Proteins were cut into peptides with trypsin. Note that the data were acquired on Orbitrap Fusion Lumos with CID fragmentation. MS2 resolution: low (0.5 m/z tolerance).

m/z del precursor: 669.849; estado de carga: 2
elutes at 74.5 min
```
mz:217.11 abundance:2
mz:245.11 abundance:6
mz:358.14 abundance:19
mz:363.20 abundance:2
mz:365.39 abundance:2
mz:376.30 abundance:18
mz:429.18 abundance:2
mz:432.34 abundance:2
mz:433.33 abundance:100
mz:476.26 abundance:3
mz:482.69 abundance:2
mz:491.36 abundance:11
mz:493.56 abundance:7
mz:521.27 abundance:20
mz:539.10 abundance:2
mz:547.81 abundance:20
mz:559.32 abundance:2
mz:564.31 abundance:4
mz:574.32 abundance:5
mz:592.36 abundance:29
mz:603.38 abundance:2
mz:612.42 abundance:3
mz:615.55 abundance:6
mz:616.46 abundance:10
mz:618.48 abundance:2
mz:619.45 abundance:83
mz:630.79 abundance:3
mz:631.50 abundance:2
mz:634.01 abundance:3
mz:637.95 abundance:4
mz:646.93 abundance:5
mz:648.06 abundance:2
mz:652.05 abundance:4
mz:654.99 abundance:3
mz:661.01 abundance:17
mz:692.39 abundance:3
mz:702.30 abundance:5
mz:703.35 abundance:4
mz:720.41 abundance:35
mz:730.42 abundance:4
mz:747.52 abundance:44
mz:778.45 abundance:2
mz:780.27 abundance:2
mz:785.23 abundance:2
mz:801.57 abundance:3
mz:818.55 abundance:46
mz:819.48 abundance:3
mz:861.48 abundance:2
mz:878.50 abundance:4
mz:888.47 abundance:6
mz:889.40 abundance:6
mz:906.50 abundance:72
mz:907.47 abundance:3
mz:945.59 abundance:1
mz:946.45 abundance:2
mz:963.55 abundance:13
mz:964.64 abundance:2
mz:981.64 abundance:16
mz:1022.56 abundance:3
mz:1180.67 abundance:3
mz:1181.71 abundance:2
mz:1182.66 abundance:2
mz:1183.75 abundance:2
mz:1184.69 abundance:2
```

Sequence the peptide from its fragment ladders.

Precursor at m/z 669.849 and 2+, hence neutral mass 1337.683 Da.

y ladder, read from the C-terminal end, beginning with water plus a proton (19.018):
y1 376.30: +357.28 = K(+229.16)
y2 433.33: +57.03 = G
y3 619.45: +186.12 = W
y4 747.52: +128.07 = Q
y5 818.55: +71.03 = A
y6 981.64: +163.09 = Y
Gap between the last y ion and the whole peptide (MH+): 357.05 = perhaps K(+229.16)

We read the b series from the N-terminus, starting from a proton (1.007):
b2 245.11: +244.10 = maybe D + E, or F + P, or L/I + M, or M(+15.99) + P; order not shown
b3 358.14: +113.03 = L/I
b4 521.27: +163.13 = Y
b5 592.36: +71.09 = A
b6 720.41: +128.05 = Q
b7 906.50: +186.09 = W
b8 963.55: +57.05 = G
From the final b ion to the whole peptide (MH+ minus water): 357.13 = K(+229.16)

Putting the steps together: {244.10}LYAQWGK(+229.16). This is not a full sequence. Any L could be I.

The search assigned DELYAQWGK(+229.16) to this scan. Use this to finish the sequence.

The gap of 244.10 is DE, calculated 244.070.
Total: 1337.682 Da calculated, 1337.683 Da from the precursor.

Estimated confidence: very high, 99%
Fragment ions: y2 = 433.33 | y3 = 619.45 | b7 = 906.50 | y5 = 818.55 | y4 = 747.52 | b6 = 720.41 | b5 = 592.36 | y7 2+ = 547.81 | b4 = 521.27 | b3 = 358.14 | y1 = 376.30 | p-H2O 2+ = 661.01 | y6 = 981.64 | b8 = 963.55 | y6 2+ = 491.36 | b2 = 245.11 | b7-NH3 = 889.40 | b7-H2O = 888.47 | b5-H2O = 574.32 | b6-H2O = 702.30 | y4-NH3 = 730.42 | a7 = 878.50 | a5 = 564.31 | b7 isotope = 907.47 | y8 2+ = 612.42 | y5-NH3 = 801.57 | y5 isotope = 819.48 | a6 = 692.39 | a2 = 217.11 | b8-NH3 = 946.45